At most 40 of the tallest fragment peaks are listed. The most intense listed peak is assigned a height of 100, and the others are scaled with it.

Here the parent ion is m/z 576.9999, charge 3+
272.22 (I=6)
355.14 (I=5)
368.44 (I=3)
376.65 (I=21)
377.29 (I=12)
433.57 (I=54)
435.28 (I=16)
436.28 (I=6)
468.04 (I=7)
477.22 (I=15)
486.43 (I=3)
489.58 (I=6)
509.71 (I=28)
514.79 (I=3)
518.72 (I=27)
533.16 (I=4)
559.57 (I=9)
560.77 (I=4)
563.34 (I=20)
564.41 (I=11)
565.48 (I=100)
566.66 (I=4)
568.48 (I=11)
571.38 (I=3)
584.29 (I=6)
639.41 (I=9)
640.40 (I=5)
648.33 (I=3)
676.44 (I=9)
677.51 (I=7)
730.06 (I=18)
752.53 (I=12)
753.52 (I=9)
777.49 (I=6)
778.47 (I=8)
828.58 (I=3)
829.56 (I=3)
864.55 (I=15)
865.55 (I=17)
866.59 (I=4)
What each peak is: 272.22 [y2 +PR], 435.28 [y3 +Y], 563.34 [y4 +Q], 676.44 [y5 +L], 777.49 [y6 +T], 864.55 [y7 +S], 639.41 [b4], 752.53 [b5 +L], 865.55 [b6 +L], 433.57 [b6^2], 477.22 [b7^2 +S], 436.28 [y3 isotope], 640.40 [b4 isotope], 866.59 [b6 isotope]
Shortlist:
  [TMT6plex]-TPPNLLSTLQYPR: very high, 99%
PTMs: a TMT 6/10/11-plex tag on the N-terminus
Molecular formula: C76[13C]4H130N19[15N]O22
Explained intensity: 38%
Bonds covered: 8 of 12
Organism: Homo sapiens
Observed mass: 1727.978 Da

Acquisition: The sample is from Homo sapiens. Experimental condition: run type: fraction series; strain: Jurkat; material: cells; health: T-cell acute lymphoblastic leukemia cell line; time: 4 hours; tmt channels: vehicle (DMSO) x3, ALV1 1 µM, ALV2 1 µM; fraction: 11. Digestion was done with trypsin. Note that the data were acquired on Orbitrap Fusion Lumos with CID fragmentation. Fragments were measured at unit resolution, so match them within 0.5 m/z.